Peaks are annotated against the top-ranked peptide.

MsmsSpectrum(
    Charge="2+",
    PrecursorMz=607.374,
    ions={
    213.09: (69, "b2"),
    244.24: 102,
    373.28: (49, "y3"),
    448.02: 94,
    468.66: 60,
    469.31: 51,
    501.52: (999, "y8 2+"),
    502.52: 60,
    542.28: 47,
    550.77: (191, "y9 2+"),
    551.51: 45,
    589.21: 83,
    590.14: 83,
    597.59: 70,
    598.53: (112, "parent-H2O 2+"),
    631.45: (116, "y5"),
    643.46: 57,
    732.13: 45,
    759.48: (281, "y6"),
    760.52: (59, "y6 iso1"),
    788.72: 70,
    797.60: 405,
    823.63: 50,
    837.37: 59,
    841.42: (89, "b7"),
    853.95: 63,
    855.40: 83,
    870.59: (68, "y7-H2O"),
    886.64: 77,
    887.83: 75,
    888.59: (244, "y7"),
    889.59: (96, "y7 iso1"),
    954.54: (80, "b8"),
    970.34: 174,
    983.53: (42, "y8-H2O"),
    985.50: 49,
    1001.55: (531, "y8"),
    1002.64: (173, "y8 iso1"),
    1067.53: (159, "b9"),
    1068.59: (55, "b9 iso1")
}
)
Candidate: LVLEKEELLK
Est. probability: 99%
Alternatives: nothing close
Molecular formula: C56H100N12O17; Calculated mass: 1212.7329 Da; Bond coverage: 8 of 9; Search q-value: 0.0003; Source protein: GrpE protein homolog (Os08g0338700, B9G0F2); Residues: 128-137; Taxon: Oryza sativa; Precursor neutral mass: 1212.733 Da; Residues the ladder does not order: none

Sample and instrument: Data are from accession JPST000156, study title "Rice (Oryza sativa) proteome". The sample comes from Oryza sativa. Sample details: material: undifferentiated cultured cells; extract: tryptic digest. The peptides result from digestion with trypsin. The data come from LTQ Orbitrap. Fragments were measured at unit resolution, so match them within 0.5 m/z.